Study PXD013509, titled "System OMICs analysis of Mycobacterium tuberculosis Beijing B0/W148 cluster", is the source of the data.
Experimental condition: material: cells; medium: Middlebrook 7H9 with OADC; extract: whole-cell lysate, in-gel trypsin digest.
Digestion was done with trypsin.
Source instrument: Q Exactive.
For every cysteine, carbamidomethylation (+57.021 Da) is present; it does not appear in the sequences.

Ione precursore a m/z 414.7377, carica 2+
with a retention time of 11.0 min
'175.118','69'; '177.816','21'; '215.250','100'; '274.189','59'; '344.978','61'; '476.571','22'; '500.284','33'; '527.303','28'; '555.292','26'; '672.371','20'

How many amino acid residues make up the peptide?
7 residues.

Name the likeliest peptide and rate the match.
ATRPEVR - highly likely, 95%

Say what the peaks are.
[(175.118, "y1"), (274.189, "y2"), (500.284, "y4"), (555.292, "b5")]

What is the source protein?
Phosphoribosylformylglycinamidine cyclo-ligase (purM, A0A2I7W4N3), residues 43 to 49.

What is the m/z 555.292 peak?
Ion b5 is the peak at m/z 555.292: the first 5 residues (ATRPE), charge 1+.

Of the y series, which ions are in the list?
y1, y2 and y4.